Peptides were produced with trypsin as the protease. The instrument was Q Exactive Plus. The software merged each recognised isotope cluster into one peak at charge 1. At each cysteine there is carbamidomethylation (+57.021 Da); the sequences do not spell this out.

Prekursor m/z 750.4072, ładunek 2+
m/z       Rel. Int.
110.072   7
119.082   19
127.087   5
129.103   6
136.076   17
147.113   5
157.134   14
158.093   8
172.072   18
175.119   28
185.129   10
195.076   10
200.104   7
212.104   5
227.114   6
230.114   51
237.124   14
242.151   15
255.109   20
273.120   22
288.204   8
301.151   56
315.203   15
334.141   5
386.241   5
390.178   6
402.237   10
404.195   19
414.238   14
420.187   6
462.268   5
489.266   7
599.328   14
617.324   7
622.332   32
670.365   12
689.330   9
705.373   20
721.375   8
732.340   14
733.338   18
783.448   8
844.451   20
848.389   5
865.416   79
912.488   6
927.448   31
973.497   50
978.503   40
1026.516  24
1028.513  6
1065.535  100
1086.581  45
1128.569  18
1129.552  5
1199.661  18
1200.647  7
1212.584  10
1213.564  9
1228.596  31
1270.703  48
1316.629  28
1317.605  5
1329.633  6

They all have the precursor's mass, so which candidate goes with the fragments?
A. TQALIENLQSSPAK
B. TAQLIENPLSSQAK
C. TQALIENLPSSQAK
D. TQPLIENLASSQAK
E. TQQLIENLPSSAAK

It's A: TQALIENLQSSPAK. The b and y ion matches total 13 for A, 7 for B, 10 for C, 3 for D and 3 for E.

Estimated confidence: 0.99
Labelled peaks: 129.103 -> y(1)-H2O, 147.113 -> y(1), 212.104 -> b(2)-H2O, 230.114 -> b(2), 301.151 -> b(3), 315.203 -> y(3), 386.241 -> a(4), 402.237 -> y(4), 414.238 -> b(4), 489.266 -> y(5), 617.324 -> y(6), 844.451 -> y(8), 973.497 -> y(9), 1086.581 -> y(10), 1199.661 -> y(11), 1270.703 -> y(12)